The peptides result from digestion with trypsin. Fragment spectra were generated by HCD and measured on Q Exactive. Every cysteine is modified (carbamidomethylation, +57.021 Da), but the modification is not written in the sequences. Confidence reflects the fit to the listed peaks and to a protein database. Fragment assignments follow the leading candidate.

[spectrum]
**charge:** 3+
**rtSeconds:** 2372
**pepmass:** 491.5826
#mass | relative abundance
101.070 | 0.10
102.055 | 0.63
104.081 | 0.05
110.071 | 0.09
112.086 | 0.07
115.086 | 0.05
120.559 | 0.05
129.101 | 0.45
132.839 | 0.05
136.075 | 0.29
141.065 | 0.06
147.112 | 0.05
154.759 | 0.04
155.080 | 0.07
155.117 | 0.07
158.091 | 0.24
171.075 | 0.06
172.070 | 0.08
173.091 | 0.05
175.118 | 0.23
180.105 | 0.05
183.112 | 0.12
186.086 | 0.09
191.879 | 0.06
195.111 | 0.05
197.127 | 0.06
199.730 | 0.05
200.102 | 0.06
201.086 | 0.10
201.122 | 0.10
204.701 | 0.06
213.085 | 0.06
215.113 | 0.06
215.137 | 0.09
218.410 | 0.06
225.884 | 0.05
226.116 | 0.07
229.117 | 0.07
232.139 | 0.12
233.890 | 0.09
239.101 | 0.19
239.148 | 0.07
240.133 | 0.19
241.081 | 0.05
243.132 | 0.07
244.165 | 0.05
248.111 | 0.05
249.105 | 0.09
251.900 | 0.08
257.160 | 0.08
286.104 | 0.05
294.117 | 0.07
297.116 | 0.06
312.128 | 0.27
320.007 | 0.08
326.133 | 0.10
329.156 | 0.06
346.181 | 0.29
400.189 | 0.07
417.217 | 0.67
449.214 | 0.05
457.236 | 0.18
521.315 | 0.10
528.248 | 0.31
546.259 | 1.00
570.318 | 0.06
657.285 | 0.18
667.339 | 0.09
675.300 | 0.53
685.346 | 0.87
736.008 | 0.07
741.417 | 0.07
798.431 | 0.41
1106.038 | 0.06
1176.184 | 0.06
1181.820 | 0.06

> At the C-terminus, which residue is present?
That is arginine (R).

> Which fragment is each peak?
101.070,imm(Q)
102.055,imm(E)
112.086,imm(R-NH3)
158.091,y1-NH3+
172.070,internal NG
173.091,internal AE-CO
175.118,y1+
186.086,internal AN
200.102,internal QA
201.086,internal AE
201.122,internal ID-CO
215.113,y2-NH3+
215.137,internal EI-CO
229.117,internal ID
232.139,y2+
239.148,b2-H2O+
240.133,b2-NH3+
243.132,internal EI
257.160,b2+
329.156,y3-NH3+
346.181,y3+
400.189,y4-NH3+
417.217,y4+
457.236,b4+
528.248,y5-H2O+
546.259,y5+
570.318,b5+
657.285,y6-H2O+
667.339,b6-H2O+
675.300,y6+
685.346,b6+
798.431,b7+

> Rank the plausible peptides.
KQAEIDLEEANGR (prob. 0.99)